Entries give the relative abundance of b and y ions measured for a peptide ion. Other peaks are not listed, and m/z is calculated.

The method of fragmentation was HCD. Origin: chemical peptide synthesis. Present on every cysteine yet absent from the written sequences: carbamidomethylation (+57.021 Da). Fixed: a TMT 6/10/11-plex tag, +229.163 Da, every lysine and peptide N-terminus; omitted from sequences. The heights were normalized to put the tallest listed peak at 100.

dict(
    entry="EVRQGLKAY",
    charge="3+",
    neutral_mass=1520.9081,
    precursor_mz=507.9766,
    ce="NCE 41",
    peakList=[
    (182.081, 47.1, "y1+"),
    (253.118, 15.7, "y2+"),
    (307.695, 49.0, "b3++"),
    (359.213, 100.0, "b1+"),
    (371.724, 5.9, "b4++"),
    (456.777, 11.8, "b6++"),
    (458.281, 70.6, "b2+"),
    (532.824, 9.8, "y7++"),
    (582.359, 88.2, "y8++"),
    (610.376, 82.4, "y3+"),
    (614.382, 39.2, "b3+"),
    (723.460, 23.5, "y4+"),
    (780.482, 58.8, "y5+"),
    (908.540, 35.3, "y6+"),
    (912.546, 43.1, "b6+")
]
)

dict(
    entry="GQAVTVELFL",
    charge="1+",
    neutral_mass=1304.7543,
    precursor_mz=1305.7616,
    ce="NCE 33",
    peakList=[
    (279.170, 2.0, "y2+"),
    (287.192, 5.0, "b1+"),
    (415.250, 24.0, "b2+"),
    (486.287, 50.0, "b3+"),
    (585.356, 68.0, "b4+"),
    (686.403, 64.0, "b5+"),
    (785.472, 42.0, "b6+"),
    (914.514, 100.0, "b7+"),
    (1027.599, 49.0, "b8+"),
    (1174.667, 21.0, "b9+")
]
)

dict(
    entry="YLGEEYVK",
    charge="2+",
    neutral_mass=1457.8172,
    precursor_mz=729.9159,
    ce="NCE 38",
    peakList=[
    (376.276, 89.0, "y1+"),
    (393.234, 100.0, "b1+"),
    (475.344, 29.0, "y2+"),
    (506.318, 30.0, "b2+"),
    (563.339, 13.0, "b3+"),
    (638.407, 24.0, "y3+"),
    (692.382, 23.0, "b4+"),
    (767.450, 13.0, "y4+"),
    (821.424, 33.0, "b5+"),
    (896.493, 5.0, "y5+"),
    (953.514, 25.0, "y6+"),
    (984.488, 22.0, "b6+"),
    (1066.598, 20.0, "y7+"),
    (1083.556, 13.0, "b7+")
]
)

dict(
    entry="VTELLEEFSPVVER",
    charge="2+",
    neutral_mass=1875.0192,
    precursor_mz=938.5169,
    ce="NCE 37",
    peakList=[
    (175.119, 90.0, "y1+"),
    (304.162, 12.0, "y2+"),
    (329.239, 95.0, "b1+"),
    (403.230, 12.0, "y3+"),
    (430.286, 35.0, "b2+"),
    (502.298, 3.0, "y4+"),
    (559.329, 100.0, "b3+"),
    (599.351, 31.0, "y5+"),
    (672.413, 75.0, "b4+"),
    (686.383, 21.0, "y6+"),
    (785.497, 51.0, "b5+"),
    (833.452, 43.0, "y7+"),
    (914.540, 47.0, "b6+"),
    (962.494, 34.0, "y8+"),
    (1043.582, 45.0, "b7+"),
    (1091.537, 32.0, "y9+"),
    (1190.651, 18.0, "b8+"),
    (1204.621, 35.0, "y10+"),
    (1277.683, 22.0, "b9+"),
    (1317.705, 29.0, "y11+"),
    (1446.747, 16.0, "y12+"),
    (1473.804, 4.0, "b11+"),
    (1547.795, 49.0, "y13+"),
    (1572.872, 1.0, "b12+"),
    (1701.915, 7.0, "b13+")
]
)